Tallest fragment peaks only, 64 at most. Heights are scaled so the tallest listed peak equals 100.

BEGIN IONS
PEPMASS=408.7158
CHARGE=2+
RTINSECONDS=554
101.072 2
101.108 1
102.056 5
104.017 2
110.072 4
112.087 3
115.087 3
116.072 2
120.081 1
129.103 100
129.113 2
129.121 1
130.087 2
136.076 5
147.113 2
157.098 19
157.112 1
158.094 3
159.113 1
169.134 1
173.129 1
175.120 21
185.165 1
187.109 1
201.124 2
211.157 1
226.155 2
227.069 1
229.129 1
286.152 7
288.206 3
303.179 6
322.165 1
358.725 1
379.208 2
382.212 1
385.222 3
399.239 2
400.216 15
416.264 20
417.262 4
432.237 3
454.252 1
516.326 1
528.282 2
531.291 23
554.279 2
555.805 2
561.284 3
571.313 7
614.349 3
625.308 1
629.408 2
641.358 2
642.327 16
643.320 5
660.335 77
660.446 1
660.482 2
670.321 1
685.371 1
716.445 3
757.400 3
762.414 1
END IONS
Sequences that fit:
1. GVEDLQR	secure, 99%
PTMs: none | Formula: C33H57N11O13 | Calculated monoisotopic mass: 815.4137 Da | Precursor mass error: +4.1 ppm | Explained intensity: 72% | Backbone bonds with an ion: 5 of 6 | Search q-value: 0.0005 | Protein: Probable cell division protein WhiA (whiA, A0A8S0W1P9) | Organism: Acididesulfobacillus acetoxydans
Ion assignments: imm Q 101.072, imm E 102.056, imm R-NH3 112.087, a2 129.103, imm R 129.113, b2 157.098, y1-NH3 158.094, y1 175.120, y2-NH3 286.152, y2 303.179, y3-NH3 399.239, y3 416.264, y4 531.291, y5-H2O 642.327, y5 660.335

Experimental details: The sample was taken from Acididesulfobacillus acetoxydans. Sample details: strain: DSM 29876; material: cells; medium: anoxic basal medium with glycerol and yeast extract; time: mid-exponential phase; treatment: nitrate as electron acceptor (20 mM nitrate). The proteins were cleaved with trypsin. Which instrument and fragmentation? Orbitrap Exploris 480 and HCD.